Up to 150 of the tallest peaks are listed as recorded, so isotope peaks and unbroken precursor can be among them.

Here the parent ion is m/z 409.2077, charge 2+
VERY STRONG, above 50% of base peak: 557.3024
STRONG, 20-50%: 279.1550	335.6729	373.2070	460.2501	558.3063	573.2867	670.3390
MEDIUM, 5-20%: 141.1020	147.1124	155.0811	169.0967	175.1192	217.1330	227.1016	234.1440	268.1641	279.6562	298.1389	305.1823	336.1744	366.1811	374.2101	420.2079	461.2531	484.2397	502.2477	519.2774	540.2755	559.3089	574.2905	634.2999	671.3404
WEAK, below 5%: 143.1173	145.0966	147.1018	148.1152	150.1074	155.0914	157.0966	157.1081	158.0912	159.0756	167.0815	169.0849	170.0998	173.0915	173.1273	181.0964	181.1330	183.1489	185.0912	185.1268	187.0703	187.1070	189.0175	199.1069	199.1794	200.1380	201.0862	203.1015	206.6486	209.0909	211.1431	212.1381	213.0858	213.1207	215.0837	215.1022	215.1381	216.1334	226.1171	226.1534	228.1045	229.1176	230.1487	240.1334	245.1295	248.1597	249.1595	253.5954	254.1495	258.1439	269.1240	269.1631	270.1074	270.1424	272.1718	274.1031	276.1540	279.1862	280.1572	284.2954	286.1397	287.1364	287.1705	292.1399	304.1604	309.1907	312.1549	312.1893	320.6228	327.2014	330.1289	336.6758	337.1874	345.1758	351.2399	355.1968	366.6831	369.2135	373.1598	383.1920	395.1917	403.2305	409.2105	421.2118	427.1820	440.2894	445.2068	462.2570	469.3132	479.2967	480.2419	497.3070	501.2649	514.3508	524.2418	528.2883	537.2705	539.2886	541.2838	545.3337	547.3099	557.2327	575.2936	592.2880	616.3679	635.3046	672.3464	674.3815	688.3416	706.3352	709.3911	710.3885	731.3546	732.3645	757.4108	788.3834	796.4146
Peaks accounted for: 147.1124 y1 +K, 276.1540 y2 +E, 373.2070 y3 +P, 502.2477 y4 +E, 573.2867 y5 +A, 670.3390 y6 +P, 335.6729 y6²⁺, 245.1295 b2 +FP, 445.2068 b4 +AE, 258.1439 y2-H2O, 355.1968 y3-H2O, 484.2397 y4-H2O, 217.1330 a2, 298.1389 internal PAE, 395.1917 internal PAEP, 427.1820 internal AEPE, 148.1152 y1 13C, 336.1744 y6²⁺ 13C, 336.6758 y6²⁺ 13C2, 374.2101 y3 13C, 574.2905 y5 13C, 575.2936 y5 13C2, 671.3404 y6 13C, 672.3464 y6 13C2
Best candidate: FPAEPEK
Match confidence: confident, 99%
Backbone bonds with an ion: 6 of 6
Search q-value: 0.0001
Source protein: SpoVR family protein (B9G79_17170, A0A1Z3NCL0)
Neutral mass: 816.401 Da
Residues whose order the peaks leave open: none

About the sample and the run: Sample conditions: organism: Bdellovibrio bacteriovorus; material: cells; extract: whole cell extract; method: Q Exactive, HCD, 120 min gradient. Proteins were subjected to digestion with trypsin. The method of fragmentation was HCD.